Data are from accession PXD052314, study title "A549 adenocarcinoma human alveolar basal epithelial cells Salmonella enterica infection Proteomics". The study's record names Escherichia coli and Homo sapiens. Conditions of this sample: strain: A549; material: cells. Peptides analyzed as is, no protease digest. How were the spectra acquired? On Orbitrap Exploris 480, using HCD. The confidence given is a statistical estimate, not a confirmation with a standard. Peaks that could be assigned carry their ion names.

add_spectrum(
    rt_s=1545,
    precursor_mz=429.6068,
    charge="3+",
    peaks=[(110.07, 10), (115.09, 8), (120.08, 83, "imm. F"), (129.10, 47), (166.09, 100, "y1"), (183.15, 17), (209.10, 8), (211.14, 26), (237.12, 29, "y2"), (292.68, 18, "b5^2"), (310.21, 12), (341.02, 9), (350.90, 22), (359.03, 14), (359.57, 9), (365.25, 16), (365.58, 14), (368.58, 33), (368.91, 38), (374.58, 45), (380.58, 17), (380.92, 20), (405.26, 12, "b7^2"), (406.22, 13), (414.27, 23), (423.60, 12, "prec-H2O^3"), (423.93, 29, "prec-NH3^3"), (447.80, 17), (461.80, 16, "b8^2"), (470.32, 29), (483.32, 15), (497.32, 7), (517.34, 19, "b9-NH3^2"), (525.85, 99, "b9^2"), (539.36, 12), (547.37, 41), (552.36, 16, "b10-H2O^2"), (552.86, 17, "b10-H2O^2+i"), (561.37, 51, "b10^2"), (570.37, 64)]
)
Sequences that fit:
1. RLSARPKLKAF (0.99)
Modified residues: none
Error: +0.2 ppm
Bond coverage: 5 of 10
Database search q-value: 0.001
Precursor neutral mass: 1285.799 Da
Residues whose order the peaks leave open: R1-R5, P6-K7